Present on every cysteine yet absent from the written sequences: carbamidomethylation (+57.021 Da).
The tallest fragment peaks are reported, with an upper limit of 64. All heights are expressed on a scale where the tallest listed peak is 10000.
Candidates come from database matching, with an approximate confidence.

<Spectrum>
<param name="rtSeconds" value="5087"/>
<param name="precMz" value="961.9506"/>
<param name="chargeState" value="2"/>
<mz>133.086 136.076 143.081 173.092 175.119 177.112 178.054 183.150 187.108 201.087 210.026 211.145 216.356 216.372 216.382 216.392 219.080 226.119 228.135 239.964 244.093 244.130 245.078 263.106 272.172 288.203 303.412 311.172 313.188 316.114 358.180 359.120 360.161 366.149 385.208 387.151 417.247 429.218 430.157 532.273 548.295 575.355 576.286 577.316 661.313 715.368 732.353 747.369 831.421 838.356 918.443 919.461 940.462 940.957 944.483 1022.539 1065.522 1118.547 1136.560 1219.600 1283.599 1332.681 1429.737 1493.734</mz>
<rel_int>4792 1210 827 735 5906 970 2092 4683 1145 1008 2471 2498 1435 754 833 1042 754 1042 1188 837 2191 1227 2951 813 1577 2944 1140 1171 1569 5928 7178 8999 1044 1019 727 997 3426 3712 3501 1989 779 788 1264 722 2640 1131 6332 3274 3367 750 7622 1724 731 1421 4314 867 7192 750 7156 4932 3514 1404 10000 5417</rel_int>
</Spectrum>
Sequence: (+43.01)-AEDAPIM(+15.99)AFSVAEDELR
Probability: 0.85
Not ruled out: -
PTMs: carbamylation on the N-terminus and oxidation on M7
Formula: C81H127N21O31S
Theoretical neutral mass: 1921.8728 Da
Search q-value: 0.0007
Source protein: Urea ABC transporter, urea binding protein UrtA (urtA, A0A0S4KYR4)
Observed mass: 1921.887 Da
Fragment ions:
int AE-28: 173.092
y(1): 175.119
int PI-28: 183.150
int SV: 187.108
int AE: 201.087
int PI: 211.145
int M(+15.99)A: 219.080
b(2): 244.093
int ED: 245.078
y(2): 288.203
int EDA: 316.114
int PIM(+15.99): 358.180
b(3): 359.120
int M(+15.99)AF: 366.149
y(3): 417.247
int APIM(+15.99): 429.218
b(4): 430.157
y(4): 532.273
int PIM(+15.99)AF: 576.286
y(5): 661.313
y(13)-64^2: 715.368
y(6): 732.353
y(13)^2: 747.369
y(7): 831.421
y(9): 1065.522
y(10)-18: 1118.547
y(10): 1136.560
y(11)-64: 1219.600
y(11): 1283.599
y(12)-64: 1332.681
y(13)-64: 1429.737
y(13): 1493.734

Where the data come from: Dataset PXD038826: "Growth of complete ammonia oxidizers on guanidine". Material from Candidatus Nitrospira inopinata was analysed. Enzyme used for proteolysis: trypsin. Fragmentation was carried out by HCD, with Q Exactive HF as the instrument.